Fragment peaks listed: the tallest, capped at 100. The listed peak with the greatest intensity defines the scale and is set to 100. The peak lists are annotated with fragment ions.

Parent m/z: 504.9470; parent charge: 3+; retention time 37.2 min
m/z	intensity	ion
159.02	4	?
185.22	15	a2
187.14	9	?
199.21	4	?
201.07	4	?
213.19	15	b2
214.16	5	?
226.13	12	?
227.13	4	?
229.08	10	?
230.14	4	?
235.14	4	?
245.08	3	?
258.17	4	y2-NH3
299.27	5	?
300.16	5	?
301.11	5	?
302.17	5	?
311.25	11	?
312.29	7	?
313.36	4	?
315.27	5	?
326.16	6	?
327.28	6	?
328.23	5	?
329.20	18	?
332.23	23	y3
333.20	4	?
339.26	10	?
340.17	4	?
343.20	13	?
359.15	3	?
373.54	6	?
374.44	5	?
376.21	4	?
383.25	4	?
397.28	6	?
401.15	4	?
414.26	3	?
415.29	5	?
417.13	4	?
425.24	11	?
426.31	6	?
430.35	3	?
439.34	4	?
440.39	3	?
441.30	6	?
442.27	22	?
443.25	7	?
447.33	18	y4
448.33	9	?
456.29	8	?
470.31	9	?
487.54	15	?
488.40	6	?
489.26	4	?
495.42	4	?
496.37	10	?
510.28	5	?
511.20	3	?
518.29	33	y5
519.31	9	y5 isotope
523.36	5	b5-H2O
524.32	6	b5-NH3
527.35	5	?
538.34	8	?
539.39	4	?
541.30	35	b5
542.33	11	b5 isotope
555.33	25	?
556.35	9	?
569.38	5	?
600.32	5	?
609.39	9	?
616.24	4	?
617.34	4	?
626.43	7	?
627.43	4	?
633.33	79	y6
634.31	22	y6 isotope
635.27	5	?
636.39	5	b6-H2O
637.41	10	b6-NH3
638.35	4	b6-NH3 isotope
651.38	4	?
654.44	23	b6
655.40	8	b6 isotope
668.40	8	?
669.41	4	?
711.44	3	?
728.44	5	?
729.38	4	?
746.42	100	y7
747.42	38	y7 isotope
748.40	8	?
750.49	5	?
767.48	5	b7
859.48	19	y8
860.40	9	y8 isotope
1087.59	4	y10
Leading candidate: VLVNDLILDADGQK
Certainty: very strong, 99%
Error: -0.2 ppm
Bond coverage: 9 of 13
Neutral mass: 1511.819 Da

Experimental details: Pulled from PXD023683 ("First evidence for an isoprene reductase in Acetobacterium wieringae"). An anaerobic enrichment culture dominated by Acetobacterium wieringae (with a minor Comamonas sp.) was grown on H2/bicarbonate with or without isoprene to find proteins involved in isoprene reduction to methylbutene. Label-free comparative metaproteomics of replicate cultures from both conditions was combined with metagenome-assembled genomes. Recorded for this sample: organism: enrichment culture (Acetobacterium wieringae and Comamonas sp.); material: cells; medium: H2/bicarbonate minimal medium; treatment: no isoprene; time: 10 days. The peptides come from proteins digested with trypsin. Fragmentation: HCD; instrument: Orbitrap Fusion Lumos. Fragment tolerance: 0.5 m/z.